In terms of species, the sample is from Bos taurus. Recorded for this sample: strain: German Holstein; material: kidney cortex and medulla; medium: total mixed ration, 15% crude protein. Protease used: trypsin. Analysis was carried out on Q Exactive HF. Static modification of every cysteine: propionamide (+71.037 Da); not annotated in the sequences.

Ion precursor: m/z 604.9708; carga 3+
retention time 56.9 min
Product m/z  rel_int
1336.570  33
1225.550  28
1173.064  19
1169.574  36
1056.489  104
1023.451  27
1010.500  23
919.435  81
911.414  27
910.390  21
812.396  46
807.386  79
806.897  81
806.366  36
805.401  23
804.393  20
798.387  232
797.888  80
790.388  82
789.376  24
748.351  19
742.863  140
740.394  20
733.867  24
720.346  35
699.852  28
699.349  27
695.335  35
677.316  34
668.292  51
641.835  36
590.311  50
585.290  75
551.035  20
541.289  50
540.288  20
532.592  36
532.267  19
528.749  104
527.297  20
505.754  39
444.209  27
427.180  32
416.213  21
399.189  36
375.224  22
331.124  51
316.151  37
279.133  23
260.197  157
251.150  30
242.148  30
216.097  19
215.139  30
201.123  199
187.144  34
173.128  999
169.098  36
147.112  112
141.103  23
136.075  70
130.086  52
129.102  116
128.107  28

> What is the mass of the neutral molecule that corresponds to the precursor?
Multiplying (m/z − 1.00728) by 3 gives a neutral mass of 1811.891 Da.

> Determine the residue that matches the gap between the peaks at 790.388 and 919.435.
Difference 129.047, in line with glutamate (E) (residue mass 129.043).

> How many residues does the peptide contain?
16 residues.

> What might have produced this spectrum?
  SLQSDILHEAESQDLK (0.99)

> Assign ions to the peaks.
129.102	y1-H2O
130.086	y1-NH3
147.112	y1
173.128	a2
201.123	b2
216.097	internal QS
242.148	internal LQ
251.150	internal LH
260.197	y2
316.151	internal SDI
331.124	internal QSD
375.224	y3
399.189	b4-NH3
416.213	b4
444.209	internal LQSD
528.749	y9++
585.290	y10++
590.311	y5
641.835	y11++
699.349	y12++
699.852	y12++ 13C
733.867	y13-H2O++
742.863	y13++
790.388	y7
797.888	y14-H2O++
798.387	y14-NH3++
806.897	y14++
919.435	y8
1056.489	y9
1169.574	y10

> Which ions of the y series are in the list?
y1, y2, y3, y5, y7, y8, y9, y10, y11, y12, y13 and y14.